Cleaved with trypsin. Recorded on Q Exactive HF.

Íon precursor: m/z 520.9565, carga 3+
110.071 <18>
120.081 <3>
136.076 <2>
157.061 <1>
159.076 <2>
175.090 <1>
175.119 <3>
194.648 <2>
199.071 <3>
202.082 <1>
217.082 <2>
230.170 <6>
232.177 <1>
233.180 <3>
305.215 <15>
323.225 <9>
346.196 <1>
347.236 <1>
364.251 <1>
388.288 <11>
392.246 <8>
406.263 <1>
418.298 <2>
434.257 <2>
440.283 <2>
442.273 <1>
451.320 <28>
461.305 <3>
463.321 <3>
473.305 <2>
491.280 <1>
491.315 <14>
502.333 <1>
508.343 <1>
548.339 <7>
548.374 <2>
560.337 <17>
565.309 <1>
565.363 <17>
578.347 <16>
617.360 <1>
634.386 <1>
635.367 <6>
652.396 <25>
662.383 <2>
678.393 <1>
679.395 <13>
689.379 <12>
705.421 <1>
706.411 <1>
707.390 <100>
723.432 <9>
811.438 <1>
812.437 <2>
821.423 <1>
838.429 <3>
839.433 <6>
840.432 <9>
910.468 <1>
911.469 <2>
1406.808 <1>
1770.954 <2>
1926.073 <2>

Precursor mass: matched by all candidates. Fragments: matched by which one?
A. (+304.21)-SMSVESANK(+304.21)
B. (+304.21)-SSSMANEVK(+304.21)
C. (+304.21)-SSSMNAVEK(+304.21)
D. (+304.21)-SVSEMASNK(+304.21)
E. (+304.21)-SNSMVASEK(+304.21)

(+304.21)-SVSEMASNK(+304.21) (D). Matched ions (b and y): 5 for A, 2 for B, 2 for C, 9 for D and 2 for E.

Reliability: 0.99
Peak assignments:
m/z 159.076: int. AS
m/z 199.071: int. SE-H2O
m/z 202.082: int. SN
m/z 217.082: int. SE
m/z 305.215: tag ion
m/z 364.251: a1
m/z 392.246: b1
m/z 451.320: y1
m/z 463.321: a2
m/z 473.305: b2-H2O
m/z 491.315: b2
m/z 548.339: y2-NH3
m/z 560.337: b3-H2O
m/z 565.363: y2
m/z 578.347: b3
m/z 634.386: y3-H2O
m/z 635.367: y3-NH3
m/z 652.396: y3
m/z 679.395: a4
m/z 689.379: b4-H2O
m/z 705.421: y4-H2O
m/z 706.411: y4-NH3
m/z 707.390: b4
m/z 723.432: y4
m/z 838.429: b5